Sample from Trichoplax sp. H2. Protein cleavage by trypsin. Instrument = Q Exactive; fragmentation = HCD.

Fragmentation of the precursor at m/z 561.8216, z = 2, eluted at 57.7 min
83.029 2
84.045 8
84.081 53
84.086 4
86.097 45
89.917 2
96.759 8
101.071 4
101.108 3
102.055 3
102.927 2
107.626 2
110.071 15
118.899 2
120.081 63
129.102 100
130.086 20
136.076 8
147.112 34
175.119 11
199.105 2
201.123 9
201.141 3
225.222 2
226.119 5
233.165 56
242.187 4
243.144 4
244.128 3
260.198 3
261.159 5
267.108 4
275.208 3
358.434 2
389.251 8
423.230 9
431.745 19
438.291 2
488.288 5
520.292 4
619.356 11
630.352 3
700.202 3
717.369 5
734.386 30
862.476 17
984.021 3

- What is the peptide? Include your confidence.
  FLKDVMNKK 99%

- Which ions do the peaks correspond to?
  129.102 is y1-18 | 120.081 is Imm-F | 233.165 is a2 | 84.081 is Imm-K-17 | 86.097 is Imm-L/I | 147.112 is y1 | 734.386 is b6 | 130.086 is y1-17 | 431.745 is y7^2+ | 862.476 is y7 | 619.356 is y5 | 423.230 is y7-17^2+ | 389.251 is b3 | 261.159 is b2 | 488.288 is y8^2+ | 717.369 is b6-17 | 243.144 is b2-18 | 520.292 is y4 | 242.187 is int(LK) | 275.208 is y2 | 244.128 is b4-17^2+ | 101.108 is Imm-K

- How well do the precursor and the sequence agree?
  The calculated m/z equals 561.8206; accordingly, the error equals +1.7 ppm.

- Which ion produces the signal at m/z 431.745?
  Ion y7^2+ is the peak at m/z 431.745: the last 7 residues (KDVMNKK), charge 2+.

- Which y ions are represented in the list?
  y1, y2, y4, y5, y7 and y8.